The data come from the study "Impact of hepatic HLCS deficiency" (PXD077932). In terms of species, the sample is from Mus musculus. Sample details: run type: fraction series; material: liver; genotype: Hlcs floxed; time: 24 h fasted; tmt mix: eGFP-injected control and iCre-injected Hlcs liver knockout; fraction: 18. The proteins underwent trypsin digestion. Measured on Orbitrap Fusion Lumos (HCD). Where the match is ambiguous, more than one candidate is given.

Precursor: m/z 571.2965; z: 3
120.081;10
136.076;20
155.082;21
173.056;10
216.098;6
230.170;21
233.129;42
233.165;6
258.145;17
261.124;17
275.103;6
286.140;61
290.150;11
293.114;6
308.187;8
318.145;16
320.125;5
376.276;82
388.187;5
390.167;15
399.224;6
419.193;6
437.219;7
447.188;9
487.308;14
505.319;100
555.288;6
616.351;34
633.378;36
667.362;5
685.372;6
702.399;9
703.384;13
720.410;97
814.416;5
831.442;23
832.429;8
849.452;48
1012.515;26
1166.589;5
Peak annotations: F immonium 120.08 | Y immonium 136.08 | GP internal 155.08 | b2 173.06 | SQ internal 216.10 | intact tag 230.17 | PY-CO internal 233.13 | a3 258.15 | PY internal 261.12 | YE-H2O internal 275.10 | b3 286.14 | YE internal 293.11 | y3-H2O 2+ 308.19 | GPY internal 318.15 | y1 376.28 | PYE internal 390.17 | b4 399.22 | GPYE internal 447.19 | y2-H2O 487.31 | y2 505.32 | y7 2+ 555.29 | y3-NH3 616.35 | y3 633.38 | y4-H2O 702.40 | y4-NH3 703.38 | y4 720.41 | y5-H2O 831.44 | y5-NH3 832.43 | y5 849.45 | y6 1012.52 | y8 1166.59
Top hit: DGLLFGPYESQEK(+229.16)
P(correct): 0.99
Mods: a TMT 6/10/11-plex tag on K13
Molecular formula: C75[13C]4H119N16[15N]O25
Error: +0.5 ppm
Intensity explained: 93%
Bonds covered: 11 of 12
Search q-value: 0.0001